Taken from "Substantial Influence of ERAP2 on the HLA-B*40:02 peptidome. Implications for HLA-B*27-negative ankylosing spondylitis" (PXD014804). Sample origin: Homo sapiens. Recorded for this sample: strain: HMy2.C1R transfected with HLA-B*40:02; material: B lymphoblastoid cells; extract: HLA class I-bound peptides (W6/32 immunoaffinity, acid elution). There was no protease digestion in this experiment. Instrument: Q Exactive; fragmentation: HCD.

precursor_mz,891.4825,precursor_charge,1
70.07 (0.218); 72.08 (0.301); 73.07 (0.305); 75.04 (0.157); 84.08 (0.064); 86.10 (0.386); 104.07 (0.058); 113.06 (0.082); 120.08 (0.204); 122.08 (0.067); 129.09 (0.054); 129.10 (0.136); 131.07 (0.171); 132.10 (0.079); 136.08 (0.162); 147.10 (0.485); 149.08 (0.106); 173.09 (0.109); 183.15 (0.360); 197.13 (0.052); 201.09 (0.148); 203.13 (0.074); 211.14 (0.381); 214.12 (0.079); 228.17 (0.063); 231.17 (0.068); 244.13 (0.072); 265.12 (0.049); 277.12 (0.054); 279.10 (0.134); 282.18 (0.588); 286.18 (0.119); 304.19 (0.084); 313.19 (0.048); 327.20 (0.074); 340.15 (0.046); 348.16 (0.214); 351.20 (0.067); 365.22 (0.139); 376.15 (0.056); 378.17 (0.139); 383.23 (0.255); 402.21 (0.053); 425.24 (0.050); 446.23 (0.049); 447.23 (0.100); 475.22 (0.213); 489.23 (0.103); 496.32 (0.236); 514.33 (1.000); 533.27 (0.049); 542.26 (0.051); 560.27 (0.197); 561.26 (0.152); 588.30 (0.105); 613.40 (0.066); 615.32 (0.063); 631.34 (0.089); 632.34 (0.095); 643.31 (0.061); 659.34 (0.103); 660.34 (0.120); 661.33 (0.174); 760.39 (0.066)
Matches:
- YDVPIATL, 99%
Mods: none
Chemical formula: C42H66N8O13
Calculated mass: 890.4749 Da
Cleavages seen: 6 of 7
Protein: DNA polymerase delta catalytic subunit (POLD1, P28340)
Residues: 594-601
Precursor neutral mass: 890.475 Da
Stretches of unproven order: Y1-D2
Fragment ions: [(70.07, "imm. P"), (72.08, "imm. V"), (86.10, "imm. L/I"), (132.10, "y(1)"), (136.08, "imm. Y"), (279.10, "b(2)"), (282.18, "internal-PIA"), (286.18, "y(3)-H2O"), (304.19, "y(3)"), (378.17, "b(3)"), (383.23, "internal-PIAT"), (425.24, "internal-DVPI"), (475.22, "b(4)"), (496.32, "y(5)-H2O"), (514.33, "y(5)"), (588.30, "b(5)"), (613.40, "y(6)"), (631.34, "a(6)"), (659.34, "b(6)"), (760.39, "b(7)")]
Probable second peptide in the scan: AEFVGGVLV, charge 1, m/z 890.50; its peaks: b(2) 201.09, y(2) 231.17, b(3) 348.16, b(4) 447.23, b(6) 561.26, b(7) 660.34